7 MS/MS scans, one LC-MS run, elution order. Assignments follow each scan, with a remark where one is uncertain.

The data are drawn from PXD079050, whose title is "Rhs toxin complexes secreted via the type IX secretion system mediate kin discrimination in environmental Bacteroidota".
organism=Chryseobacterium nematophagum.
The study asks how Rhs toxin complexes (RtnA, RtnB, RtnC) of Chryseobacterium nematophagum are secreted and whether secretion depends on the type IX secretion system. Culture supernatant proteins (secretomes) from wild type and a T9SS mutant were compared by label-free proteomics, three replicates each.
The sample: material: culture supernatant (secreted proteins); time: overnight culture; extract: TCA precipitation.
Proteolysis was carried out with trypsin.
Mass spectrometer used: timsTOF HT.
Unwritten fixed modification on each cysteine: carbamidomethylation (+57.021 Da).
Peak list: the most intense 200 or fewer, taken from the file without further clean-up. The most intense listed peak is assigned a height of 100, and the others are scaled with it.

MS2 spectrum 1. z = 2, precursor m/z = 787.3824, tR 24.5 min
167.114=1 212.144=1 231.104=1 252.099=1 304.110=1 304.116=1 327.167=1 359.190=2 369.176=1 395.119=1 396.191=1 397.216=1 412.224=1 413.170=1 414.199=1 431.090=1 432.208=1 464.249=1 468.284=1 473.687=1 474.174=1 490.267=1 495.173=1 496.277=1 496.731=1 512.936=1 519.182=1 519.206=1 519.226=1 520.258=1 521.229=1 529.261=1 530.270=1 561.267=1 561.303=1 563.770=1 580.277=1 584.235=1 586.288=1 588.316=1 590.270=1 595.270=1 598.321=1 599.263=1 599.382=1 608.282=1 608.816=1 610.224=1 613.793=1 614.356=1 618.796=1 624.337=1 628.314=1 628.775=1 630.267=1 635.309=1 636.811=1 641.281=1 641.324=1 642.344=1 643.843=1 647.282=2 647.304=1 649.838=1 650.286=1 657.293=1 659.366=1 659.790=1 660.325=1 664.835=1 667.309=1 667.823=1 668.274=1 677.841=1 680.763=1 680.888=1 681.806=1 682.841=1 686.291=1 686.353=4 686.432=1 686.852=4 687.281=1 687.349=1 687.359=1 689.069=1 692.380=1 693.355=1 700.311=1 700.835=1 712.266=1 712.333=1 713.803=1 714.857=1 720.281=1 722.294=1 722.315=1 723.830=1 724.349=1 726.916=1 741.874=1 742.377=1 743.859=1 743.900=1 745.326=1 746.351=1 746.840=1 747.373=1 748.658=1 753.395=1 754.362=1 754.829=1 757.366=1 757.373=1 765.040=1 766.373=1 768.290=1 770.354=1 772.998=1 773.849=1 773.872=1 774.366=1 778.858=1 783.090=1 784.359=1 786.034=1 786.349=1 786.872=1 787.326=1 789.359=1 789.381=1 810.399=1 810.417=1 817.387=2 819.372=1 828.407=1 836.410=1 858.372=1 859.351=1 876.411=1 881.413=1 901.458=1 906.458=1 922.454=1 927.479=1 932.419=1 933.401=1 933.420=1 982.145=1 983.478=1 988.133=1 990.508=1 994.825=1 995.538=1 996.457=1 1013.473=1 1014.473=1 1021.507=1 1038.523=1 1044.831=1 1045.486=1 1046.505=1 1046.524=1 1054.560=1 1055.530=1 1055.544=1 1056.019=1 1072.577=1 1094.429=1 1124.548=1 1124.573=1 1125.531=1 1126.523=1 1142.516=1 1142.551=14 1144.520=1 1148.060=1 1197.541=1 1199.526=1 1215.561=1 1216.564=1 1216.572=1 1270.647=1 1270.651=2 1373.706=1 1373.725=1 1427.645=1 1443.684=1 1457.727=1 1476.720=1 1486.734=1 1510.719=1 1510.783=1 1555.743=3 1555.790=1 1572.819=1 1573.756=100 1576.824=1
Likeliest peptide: CASISAARHCERR - 0.55
Explained peaks: 1142.55 -> y9+, 817.39 -> b8+, 757.37 -> y5+, 519.23 -> b5+, 1055.53 -> y8+, 778.86 -> precursor-NH3++, 1124.55 -> y9-H2O+, 700.31 -> b12++, 628.31 -> y10++, 1125.53 -> y9-NH3+, 590.27 -> b6+

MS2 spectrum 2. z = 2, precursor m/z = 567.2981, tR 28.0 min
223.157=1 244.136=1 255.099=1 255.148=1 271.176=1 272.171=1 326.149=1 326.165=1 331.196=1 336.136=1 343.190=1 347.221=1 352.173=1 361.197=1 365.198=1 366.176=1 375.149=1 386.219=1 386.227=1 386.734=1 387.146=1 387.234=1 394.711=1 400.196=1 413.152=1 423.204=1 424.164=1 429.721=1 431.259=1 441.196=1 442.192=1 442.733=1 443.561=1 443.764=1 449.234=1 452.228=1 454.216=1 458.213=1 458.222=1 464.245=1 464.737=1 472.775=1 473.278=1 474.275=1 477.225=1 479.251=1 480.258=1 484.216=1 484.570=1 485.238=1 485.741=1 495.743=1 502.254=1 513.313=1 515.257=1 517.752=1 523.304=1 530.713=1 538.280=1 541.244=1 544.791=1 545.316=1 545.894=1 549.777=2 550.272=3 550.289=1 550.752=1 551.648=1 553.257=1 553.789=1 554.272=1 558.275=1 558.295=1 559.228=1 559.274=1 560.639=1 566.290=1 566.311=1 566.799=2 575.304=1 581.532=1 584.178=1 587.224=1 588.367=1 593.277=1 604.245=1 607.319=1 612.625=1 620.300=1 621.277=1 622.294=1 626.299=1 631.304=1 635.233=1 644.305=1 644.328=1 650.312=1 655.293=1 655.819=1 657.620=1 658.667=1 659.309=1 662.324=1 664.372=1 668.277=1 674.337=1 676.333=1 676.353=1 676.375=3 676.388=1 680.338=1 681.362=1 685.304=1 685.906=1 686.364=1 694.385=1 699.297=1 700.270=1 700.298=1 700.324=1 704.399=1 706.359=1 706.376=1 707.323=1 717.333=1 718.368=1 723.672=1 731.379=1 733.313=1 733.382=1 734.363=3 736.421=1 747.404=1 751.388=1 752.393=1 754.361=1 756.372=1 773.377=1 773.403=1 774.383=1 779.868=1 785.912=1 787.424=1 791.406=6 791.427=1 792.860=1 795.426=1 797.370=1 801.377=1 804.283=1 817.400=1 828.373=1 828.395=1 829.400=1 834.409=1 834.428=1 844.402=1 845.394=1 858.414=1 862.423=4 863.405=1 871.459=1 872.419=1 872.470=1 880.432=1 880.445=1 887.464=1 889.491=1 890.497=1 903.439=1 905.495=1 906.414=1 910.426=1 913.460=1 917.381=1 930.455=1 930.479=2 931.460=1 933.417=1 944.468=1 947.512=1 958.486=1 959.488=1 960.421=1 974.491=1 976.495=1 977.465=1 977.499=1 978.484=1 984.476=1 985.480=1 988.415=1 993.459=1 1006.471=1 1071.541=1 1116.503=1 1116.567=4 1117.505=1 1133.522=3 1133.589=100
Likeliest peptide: no peptide assigned

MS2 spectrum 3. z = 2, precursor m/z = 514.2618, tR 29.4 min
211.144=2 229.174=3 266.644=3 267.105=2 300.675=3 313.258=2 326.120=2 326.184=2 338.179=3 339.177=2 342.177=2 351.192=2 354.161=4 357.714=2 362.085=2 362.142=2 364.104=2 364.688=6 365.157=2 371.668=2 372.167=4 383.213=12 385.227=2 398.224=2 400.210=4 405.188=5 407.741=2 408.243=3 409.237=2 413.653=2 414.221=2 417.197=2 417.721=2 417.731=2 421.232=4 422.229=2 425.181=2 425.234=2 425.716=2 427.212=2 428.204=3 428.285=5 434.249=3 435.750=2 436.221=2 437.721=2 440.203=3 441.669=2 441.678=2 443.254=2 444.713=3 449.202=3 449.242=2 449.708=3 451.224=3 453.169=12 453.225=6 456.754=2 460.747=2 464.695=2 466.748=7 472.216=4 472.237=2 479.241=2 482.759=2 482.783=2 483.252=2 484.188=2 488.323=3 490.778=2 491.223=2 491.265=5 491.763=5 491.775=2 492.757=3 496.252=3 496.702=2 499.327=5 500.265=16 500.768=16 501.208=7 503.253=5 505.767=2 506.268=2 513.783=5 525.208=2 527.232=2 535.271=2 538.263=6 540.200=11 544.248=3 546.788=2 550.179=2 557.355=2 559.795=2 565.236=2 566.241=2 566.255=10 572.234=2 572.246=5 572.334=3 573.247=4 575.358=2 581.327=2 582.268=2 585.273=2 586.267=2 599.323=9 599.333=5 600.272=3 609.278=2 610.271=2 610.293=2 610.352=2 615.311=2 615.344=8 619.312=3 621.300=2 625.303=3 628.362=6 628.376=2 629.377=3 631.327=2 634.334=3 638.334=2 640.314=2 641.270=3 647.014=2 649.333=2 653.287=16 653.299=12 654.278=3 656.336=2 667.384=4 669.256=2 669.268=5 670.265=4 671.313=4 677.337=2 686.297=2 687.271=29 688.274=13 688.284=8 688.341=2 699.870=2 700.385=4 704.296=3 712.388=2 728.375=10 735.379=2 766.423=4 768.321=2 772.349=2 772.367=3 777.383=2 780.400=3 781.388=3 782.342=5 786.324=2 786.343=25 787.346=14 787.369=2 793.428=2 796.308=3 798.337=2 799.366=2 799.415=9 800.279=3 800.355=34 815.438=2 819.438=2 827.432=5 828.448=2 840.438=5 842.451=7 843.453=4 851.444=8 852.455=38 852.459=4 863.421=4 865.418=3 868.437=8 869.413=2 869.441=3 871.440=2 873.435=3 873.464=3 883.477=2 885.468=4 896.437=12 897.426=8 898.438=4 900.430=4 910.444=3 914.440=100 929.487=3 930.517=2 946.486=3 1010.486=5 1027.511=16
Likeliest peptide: unassigned

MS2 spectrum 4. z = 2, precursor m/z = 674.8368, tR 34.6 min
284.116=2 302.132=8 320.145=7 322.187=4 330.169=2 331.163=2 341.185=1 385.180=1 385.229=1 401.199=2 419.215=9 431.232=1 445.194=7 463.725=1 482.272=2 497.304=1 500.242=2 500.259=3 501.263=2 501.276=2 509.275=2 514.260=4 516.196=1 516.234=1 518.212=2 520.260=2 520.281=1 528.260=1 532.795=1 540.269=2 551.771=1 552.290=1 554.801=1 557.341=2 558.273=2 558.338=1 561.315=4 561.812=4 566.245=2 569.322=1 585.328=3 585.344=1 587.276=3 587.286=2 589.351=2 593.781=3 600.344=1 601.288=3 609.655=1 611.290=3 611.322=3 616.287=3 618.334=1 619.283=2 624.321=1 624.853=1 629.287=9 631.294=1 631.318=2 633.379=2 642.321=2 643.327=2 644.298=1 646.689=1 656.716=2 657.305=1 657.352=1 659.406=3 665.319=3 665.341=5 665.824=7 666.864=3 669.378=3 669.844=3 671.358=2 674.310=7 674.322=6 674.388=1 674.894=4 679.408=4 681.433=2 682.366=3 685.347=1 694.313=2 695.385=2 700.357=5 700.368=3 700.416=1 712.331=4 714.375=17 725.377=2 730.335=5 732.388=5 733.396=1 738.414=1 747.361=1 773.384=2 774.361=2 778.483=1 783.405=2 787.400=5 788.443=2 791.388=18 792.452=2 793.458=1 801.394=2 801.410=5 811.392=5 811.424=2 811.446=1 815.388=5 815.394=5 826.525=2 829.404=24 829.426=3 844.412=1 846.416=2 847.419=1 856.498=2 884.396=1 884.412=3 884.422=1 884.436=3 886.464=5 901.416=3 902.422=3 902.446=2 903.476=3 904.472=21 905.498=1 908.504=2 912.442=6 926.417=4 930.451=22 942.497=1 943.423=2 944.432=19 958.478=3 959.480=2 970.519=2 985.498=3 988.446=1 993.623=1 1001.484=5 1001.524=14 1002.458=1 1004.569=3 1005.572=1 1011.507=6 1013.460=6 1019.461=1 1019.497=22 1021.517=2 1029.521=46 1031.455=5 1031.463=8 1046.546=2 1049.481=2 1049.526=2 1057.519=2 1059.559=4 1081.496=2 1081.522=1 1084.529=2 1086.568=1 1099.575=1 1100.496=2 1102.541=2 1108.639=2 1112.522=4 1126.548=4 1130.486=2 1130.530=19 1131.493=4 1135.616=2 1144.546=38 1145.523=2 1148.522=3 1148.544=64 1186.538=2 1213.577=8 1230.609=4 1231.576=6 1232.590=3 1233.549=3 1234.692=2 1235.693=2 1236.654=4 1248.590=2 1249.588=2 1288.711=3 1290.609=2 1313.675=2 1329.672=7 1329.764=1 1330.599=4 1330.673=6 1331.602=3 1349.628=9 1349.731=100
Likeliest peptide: no reliable match

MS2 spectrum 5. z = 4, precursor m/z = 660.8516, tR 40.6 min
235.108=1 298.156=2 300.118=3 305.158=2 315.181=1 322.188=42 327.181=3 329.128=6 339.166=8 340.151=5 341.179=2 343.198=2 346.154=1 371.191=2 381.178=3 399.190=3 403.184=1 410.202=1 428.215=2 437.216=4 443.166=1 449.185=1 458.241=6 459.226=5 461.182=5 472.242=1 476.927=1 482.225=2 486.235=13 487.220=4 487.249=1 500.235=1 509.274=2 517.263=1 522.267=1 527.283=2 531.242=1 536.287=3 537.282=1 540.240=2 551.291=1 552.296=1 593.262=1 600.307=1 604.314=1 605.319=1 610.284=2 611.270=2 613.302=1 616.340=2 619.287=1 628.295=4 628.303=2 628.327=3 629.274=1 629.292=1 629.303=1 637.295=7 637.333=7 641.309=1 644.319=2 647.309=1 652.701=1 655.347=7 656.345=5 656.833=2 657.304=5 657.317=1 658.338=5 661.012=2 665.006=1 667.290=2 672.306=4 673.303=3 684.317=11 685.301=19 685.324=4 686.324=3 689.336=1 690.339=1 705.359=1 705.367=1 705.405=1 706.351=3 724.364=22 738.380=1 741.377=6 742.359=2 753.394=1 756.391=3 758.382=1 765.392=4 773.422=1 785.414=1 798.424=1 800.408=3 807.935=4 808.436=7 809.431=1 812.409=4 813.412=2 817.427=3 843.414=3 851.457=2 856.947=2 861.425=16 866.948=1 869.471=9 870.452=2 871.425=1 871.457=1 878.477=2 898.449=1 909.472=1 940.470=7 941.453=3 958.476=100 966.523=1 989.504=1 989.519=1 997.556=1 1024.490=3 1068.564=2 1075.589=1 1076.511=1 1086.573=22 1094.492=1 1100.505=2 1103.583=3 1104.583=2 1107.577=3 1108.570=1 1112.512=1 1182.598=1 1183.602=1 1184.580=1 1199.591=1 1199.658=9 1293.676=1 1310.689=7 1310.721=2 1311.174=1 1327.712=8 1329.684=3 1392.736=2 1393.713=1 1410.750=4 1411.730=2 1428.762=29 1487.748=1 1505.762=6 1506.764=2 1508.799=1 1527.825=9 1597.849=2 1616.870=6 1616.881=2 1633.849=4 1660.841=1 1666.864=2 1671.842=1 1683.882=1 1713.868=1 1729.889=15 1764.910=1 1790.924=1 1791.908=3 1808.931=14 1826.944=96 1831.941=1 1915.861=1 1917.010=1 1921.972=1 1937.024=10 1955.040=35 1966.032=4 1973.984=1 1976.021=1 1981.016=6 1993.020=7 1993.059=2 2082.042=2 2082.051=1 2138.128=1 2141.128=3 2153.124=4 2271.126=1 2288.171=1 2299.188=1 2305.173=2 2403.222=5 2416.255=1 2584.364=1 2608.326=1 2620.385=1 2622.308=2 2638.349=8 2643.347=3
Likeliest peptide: unidentified

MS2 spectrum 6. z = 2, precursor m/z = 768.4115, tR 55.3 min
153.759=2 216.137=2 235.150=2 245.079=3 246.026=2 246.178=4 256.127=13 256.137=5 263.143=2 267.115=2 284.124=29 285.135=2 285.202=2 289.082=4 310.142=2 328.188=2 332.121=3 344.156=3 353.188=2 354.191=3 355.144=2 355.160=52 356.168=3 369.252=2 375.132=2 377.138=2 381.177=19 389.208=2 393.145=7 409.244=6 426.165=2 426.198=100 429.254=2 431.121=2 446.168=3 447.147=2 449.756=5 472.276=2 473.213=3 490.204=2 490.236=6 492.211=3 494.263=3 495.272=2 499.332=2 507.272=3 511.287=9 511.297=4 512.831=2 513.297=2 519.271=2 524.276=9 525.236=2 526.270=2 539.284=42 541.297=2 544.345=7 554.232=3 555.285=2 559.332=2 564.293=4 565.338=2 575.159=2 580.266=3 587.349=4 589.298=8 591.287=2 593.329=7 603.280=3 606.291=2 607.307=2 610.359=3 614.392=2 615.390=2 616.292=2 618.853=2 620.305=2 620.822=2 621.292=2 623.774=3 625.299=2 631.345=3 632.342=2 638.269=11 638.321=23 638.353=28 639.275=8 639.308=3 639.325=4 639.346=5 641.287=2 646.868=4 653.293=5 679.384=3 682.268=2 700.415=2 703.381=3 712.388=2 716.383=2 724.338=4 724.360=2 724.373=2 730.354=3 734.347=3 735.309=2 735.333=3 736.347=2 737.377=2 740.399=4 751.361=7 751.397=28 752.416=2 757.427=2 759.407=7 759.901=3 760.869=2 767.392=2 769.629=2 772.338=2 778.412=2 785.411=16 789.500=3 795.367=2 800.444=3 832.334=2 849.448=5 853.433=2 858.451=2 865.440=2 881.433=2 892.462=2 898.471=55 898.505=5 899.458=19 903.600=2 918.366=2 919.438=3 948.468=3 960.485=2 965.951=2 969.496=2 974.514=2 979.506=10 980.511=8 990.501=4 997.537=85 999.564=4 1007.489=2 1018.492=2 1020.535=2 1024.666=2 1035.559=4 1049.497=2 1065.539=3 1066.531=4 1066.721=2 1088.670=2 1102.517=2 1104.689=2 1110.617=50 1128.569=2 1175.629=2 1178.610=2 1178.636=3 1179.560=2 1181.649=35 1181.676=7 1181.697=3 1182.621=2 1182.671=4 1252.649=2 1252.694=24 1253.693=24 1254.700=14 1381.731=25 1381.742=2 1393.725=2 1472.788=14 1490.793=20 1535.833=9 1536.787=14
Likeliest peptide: unidentified

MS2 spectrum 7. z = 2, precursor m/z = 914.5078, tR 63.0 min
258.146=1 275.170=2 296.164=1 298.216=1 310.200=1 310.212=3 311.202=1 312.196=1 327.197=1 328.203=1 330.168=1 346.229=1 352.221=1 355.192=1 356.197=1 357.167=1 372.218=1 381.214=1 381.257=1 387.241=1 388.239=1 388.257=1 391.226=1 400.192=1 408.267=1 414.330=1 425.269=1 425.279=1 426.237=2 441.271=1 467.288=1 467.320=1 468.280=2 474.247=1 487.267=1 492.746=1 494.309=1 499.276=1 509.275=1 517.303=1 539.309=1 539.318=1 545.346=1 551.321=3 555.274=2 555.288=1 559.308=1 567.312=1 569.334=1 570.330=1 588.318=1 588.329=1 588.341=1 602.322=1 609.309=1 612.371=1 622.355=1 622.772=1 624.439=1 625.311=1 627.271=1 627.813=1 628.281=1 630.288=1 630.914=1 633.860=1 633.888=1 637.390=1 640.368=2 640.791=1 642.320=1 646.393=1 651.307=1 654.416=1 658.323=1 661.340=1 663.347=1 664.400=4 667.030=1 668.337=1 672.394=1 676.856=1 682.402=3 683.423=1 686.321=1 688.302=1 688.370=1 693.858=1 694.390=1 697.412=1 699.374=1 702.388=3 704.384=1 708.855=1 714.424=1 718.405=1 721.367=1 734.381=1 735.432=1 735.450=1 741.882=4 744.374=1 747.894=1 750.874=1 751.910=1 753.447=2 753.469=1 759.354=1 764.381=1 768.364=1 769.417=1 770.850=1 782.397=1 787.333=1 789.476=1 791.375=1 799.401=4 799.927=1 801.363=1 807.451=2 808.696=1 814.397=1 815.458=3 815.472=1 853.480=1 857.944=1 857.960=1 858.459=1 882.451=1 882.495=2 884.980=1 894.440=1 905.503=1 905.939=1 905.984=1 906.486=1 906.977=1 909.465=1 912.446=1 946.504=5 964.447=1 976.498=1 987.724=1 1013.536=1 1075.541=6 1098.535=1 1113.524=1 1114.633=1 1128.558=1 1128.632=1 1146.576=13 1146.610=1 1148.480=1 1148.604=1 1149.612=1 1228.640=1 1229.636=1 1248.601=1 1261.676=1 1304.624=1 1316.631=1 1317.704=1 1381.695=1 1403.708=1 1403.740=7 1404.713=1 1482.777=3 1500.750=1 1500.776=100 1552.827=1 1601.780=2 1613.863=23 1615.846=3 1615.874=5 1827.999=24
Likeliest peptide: unidentified